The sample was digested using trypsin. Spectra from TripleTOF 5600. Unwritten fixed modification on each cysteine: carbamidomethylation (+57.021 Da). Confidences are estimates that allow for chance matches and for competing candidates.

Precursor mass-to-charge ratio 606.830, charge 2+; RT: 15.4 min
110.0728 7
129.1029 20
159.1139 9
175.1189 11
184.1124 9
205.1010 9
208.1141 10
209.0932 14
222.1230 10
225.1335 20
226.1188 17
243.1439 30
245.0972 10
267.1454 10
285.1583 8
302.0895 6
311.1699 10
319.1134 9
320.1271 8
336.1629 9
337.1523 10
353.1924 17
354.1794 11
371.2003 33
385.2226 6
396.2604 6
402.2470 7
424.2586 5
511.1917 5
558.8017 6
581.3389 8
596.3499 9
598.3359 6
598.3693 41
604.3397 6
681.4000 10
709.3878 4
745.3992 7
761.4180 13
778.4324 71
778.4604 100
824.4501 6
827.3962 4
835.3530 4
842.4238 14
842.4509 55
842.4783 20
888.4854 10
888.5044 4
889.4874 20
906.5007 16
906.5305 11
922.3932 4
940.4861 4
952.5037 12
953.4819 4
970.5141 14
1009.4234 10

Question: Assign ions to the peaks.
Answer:
| m/z | ion |
|---|---|
| 175.1189 | y1 |
| 225.1335 | b2-H2O |
| 226.1188 | b2-NH3 |
| 243.1439 | b2 |
| 311.1699 | internal PVN |
| 353.1924 | b3-H2O |
| 354.1794 | b3-NH3 |
| 371.2003 | b3 |
| 385.2226 | y3-NH3 |
| 402.2470 | y3 |
| 581.3389 | y5-NH3 |
| 598.3693 | y5 |
| 681.4000 | y6-CH4SO |
| 745.3992 | y6 |
| 778.4604 | y7-CH4SO |
| 842.4509 | y7 |
| 953.4819 | y8-NH3 |
| 970.5141 | y8 |

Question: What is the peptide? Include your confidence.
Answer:
1) NKQPM[Oxidation]PVNIR (confident, 99%)

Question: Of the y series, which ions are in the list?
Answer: y1, y3, y5, y6, y7 and y8.

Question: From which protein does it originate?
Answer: Chromatin target of PRMT1 protein (Chtop, Q9CY57), residues 29 to 38.

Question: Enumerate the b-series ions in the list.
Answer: b2 and b3.

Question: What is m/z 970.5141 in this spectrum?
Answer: The peak at m/z 970.5141 is the ion y8, which here means the last 8 residues (QPMPVNIR), charge 1+.